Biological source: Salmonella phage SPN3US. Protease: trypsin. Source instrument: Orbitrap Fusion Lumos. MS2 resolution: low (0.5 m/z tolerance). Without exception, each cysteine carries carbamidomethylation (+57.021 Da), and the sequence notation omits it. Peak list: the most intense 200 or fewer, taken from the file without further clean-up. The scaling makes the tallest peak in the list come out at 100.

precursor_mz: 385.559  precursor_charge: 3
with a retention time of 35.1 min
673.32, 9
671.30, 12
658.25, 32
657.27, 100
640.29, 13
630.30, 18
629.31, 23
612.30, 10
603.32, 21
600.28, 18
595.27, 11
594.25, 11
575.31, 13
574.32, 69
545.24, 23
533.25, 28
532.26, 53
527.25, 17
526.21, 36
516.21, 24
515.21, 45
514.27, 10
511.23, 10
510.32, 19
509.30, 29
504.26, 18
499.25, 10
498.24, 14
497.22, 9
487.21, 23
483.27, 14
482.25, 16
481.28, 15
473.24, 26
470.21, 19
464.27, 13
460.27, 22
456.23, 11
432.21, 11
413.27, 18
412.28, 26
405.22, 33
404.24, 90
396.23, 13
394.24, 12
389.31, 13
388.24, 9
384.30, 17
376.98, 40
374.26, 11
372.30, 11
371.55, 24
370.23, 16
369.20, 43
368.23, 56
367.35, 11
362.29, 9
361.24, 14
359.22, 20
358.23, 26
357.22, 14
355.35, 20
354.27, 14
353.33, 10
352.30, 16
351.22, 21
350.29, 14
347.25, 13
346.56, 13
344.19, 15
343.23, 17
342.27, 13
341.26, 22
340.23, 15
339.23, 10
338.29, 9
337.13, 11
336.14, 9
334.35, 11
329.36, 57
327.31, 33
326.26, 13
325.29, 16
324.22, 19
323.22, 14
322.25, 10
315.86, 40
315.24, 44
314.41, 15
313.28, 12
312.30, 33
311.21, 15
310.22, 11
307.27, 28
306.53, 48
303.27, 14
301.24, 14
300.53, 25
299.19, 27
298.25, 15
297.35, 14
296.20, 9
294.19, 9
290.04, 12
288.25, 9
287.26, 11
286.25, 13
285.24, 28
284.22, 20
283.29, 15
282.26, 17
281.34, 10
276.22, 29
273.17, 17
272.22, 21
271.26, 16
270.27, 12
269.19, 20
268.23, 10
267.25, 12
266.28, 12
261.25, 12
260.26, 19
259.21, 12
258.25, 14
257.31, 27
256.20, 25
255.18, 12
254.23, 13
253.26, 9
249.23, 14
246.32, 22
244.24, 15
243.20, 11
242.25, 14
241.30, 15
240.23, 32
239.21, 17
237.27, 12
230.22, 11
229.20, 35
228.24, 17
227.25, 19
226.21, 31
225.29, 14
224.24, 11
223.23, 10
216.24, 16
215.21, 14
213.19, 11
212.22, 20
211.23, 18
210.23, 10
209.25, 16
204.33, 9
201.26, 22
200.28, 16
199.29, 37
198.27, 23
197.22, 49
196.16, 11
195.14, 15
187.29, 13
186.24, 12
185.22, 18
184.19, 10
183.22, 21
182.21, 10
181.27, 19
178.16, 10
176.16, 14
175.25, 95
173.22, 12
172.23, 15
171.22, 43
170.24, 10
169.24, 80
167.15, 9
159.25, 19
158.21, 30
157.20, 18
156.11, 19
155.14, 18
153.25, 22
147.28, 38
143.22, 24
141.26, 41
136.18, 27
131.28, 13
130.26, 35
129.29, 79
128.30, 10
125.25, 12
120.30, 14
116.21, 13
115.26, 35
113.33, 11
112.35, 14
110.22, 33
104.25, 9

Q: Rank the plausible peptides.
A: {"KLGLNPQQTR": "99%"}

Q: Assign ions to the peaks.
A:
ion	m/z
y1	175.25
y2	276.22
b3	299.19
b6(2+)	312.30
y5(2+)	315.24
y3	404.24
y3 isotope	405.22
b4	412.28
b5	526.21
b5 isotope	527.25
y4	532.26
y5	629.31

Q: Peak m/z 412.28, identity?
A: The signal at m/z 412.28 corresponds to b4, namely the first 4 residues (KLGL), charge 1+.

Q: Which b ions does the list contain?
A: b3, b4, b5 and b6.

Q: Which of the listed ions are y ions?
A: y1, y2, y3, y4 and y5.

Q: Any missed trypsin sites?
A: 1 missed: after K1.